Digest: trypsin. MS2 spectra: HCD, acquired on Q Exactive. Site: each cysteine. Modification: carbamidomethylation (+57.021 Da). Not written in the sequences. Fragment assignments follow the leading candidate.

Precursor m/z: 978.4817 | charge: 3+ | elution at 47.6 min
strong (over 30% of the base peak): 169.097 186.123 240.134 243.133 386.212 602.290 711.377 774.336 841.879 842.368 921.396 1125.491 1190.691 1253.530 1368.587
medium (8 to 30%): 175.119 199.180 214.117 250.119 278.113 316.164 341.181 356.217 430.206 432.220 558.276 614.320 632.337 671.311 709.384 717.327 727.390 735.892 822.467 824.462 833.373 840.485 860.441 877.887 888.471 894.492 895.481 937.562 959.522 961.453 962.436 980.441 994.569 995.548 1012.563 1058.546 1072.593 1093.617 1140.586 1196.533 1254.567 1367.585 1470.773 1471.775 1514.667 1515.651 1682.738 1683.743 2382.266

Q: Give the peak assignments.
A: 169.097 internal PA, 175.119 y1, 240.134 internal PAA, 243.133 b2, 316.164 internal PAF, 341.181 internal ATPA, 356.217 b3, 386.212 y4, 430.206 internal PAFN, 602.290 y6, 709.384 b7-18, 717.327 y7, 727.390 b7, 774.336 y8, 822.467 b8-18, 833.373 y17-17^2, 840.485 b8, 841.879 y17^2, 894.492 b9-17, 921.396 y9, 961.453 y20^2, 994.569 b10-18, 995.548 b10-17, 1012.563 b10, 1125.491 y11, 1196.533 y12, 1253.530 y13, 1367.585 y14, 1514.667 y15, 1682.738 y17, 1683.743 y17 13C

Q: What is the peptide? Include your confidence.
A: IEIVGTNIATPAAPAFNGAFGFGDTN[Deamidated]GGPR (98%)

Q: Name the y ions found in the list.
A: y1, y4, y6, y7, y8, y9, y11, y12, y13, y14, y15, y17 and y20.

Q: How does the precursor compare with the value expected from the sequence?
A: The mass error is -4.2 ppm, as the calculated m/z is 978.4858.

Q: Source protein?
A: ALY protein (aly, Q68VB5), residues 165 to 194.

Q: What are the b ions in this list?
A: b2, b3, b7, b8 and b10.